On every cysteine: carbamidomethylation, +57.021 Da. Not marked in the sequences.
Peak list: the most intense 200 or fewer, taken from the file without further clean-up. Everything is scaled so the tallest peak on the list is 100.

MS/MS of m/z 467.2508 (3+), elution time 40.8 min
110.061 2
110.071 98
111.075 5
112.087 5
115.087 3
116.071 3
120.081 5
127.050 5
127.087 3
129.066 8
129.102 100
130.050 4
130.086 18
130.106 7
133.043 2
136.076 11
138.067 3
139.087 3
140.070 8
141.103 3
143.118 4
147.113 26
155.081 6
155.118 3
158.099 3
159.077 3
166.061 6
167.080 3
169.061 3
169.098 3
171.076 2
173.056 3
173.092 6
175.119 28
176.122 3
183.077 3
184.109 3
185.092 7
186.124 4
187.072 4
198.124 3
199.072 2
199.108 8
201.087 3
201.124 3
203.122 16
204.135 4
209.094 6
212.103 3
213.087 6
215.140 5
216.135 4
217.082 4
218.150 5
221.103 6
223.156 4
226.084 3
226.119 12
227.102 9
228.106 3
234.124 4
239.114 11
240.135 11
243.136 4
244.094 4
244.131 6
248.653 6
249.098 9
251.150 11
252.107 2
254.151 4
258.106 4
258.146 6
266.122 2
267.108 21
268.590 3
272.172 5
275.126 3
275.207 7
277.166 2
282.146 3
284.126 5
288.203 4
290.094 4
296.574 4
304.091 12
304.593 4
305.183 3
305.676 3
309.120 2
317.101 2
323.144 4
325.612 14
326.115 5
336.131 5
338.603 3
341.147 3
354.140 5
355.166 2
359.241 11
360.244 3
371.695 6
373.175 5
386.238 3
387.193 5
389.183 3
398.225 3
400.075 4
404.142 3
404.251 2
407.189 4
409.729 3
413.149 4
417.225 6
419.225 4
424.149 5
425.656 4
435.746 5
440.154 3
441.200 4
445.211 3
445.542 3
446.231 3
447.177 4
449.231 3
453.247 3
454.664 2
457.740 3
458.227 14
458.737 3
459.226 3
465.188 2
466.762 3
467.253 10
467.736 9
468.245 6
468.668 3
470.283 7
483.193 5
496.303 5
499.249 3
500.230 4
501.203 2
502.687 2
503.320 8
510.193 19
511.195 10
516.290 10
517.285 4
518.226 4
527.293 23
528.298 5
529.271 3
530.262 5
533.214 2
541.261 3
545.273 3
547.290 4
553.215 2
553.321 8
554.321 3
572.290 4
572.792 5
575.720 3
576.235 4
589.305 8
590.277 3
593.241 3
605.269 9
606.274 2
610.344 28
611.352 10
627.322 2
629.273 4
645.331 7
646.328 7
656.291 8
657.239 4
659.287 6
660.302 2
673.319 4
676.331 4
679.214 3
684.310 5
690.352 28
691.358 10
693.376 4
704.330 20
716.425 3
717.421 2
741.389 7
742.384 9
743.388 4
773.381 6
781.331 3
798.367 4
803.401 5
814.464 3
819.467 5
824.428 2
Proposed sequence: KEEAPENVVEKK [fairly confident]
Mods: none
Molecular formula: C60H102N16O22
Calculated mass: 1398.7355 Da
Precursor error: -3.5 ppm
Share of listed intensity explained: 20%
Backbone bonds with an ion: 9 of 11
Organism: Mus musculus
Precursor neutral mass: 1398.731 Da
Residues the ladder does not order: K1-E2, P5-E6
Peak annotations:
147.113	y1
275.207	y2
404.251	y3
503.320	y4
716.425	y6
258.146	b2
387.193	b3
458.227	b4
684.310	b6
798.367	b7
627.322	b11(2+)
129.102	y1-H2O
130.086	y1-NH3
386.238	y3-H2O
240.135	b2-H2O
185.092	b3-H2O(2+)
441.200	b4-NH3
221.103	b4-NH3(2+)
781.331	b7-NH3
467.253	p(3+)
130.106	y1-H2O isotope
459.226	b4 isotope
717.421	y6 isotope
Likely interfering peptide: HEAGDM(+15.99)MGGHAIR, charge 3, m/z 466.54; its peaks: y1 175.119, b2 267.108, y2 288.203, y3 359.241, y4 496.303, b5 510.193, y5 553.321, y6 610.344, y7 741.389

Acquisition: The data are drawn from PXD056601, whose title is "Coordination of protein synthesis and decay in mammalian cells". Taxon: Mus musculus. FASP digestion (TCEP reduction, iodoacetamide alkylation, trypsin/LysC), C18 StageTip desalting; nanoLC on 50 cm C18 column, 150 min gradient, Orbitrap Exploris 480, data-dependent HCD acquisition, label-free quantification. Cleaved with trypsin. Mass spectrometer: Orbitrap Exploris 480. Fragmentation method: HCD.